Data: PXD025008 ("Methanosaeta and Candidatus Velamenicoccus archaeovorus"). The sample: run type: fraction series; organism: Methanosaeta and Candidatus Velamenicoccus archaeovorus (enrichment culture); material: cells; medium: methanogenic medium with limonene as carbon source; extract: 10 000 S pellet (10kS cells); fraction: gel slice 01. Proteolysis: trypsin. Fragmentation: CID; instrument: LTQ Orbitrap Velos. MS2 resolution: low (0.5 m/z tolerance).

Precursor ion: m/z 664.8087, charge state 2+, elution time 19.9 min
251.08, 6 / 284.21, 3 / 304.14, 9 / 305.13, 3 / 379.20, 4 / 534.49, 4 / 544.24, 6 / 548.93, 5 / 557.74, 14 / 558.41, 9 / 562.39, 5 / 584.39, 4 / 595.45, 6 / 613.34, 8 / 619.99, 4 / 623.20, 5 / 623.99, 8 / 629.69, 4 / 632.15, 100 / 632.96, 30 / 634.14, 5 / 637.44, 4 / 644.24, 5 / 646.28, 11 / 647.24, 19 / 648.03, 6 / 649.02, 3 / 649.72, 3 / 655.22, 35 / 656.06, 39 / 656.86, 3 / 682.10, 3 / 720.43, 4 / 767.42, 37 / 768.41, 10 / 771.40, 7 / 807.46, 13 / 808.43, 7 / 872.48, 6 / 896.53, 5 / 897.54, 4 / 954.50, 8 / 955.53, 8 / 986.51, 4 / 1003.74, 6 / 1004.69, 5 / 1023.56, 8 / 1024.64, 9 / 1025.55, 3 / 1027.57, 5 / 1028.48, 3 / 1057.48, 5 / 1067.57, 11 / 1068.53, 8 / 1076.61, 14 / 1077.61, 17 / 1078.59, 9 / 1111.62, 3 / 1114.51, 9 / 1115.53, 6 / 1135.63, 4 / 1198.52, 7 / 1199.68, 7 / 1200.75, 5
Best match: TLSMEPGHEEAK
Est. probability: 0.99
Not ruled out: none found
Calculated monoisotopic mass: 1327.6078 Da
Precursor error: -3.7 ppm
Share of listed intensity explained: 27%
Backbone bonds with an ion: 6 of 11
Order taken from the database: T1-L2, P6-G7, H8-E10, A11-K12
Identified fragments:
251.08, 6 [none] / 284.21, 3 [b3-H2O] / 304.14, 9 [none] / 305.13, 3 [none] / 379.20, 4 [none] / 534.49, 4 [none] / 544.24, 6 [b5-H2O] / 548.93, 5 [none] / 557.74, 14 [y10++] / 558.41, 9 [none] / 562.39, 5 [b5] / 584.39, 4 [none] / 595.45, 6 [y5-H2O] / 613.34, 8 [y5] / 619.99, 4 [none] / 623.20, 5 [none] / 623.99, 8 [none] / 629.69, 4 [none] / 632.15, 100 [none] / 632.96, 30 [none] / 634.14, 5 [none] / 637.44, 4 [none] / 644.24, 5 [none] / 646.28, 11 [none] / 647.24, 19 [none] / 648.03, 6 [none] / 649.02, 3 [none] / 649.72, 3 [none] / 655.22, 35 [none] / 656.06, 39 [precursor-H2O++] / 656.86, 3 [none] / 682.10, 3 [none] / 720.43, 4 [none] / 767.42, 37 [y7] / 768.41, 10 [y7 isotope] / 771.40, 7 [none] / 807.46, 13 [none] / 808.43, 7 [none] / 872.48, 6 [none] / 896.53, 5 [y8] / 897.54, 4 [none] / 954.50, 8 [a9] / 955.53, 8 [none] / 986.51, 4 [none] / 1003.74, 6 [none] / 1004.69, 5 [none] / 1023.56, 8 [none] / 1024.64, 9 [none] / 1025.55, 3 [none] / 1027.57, 5 [y9] / 1028.48, 3 [y9 isotope] / 1057.48, 5 [none] / 1067.57, 11 [none] / 1068.53, 8 [none] / 1076.61, 14 [none] / 1077.61, 17 [none] / 1078.59, 9 [none] / 1111.62, 3 [b10] / 1114.51, 9 [y10] / 1115.53, 6 [y10 isotope] / 1135.63, 4 [none] / 1198.52, 7 [none] / 1199.68, 7 [none] / 1200.75, 5 [none]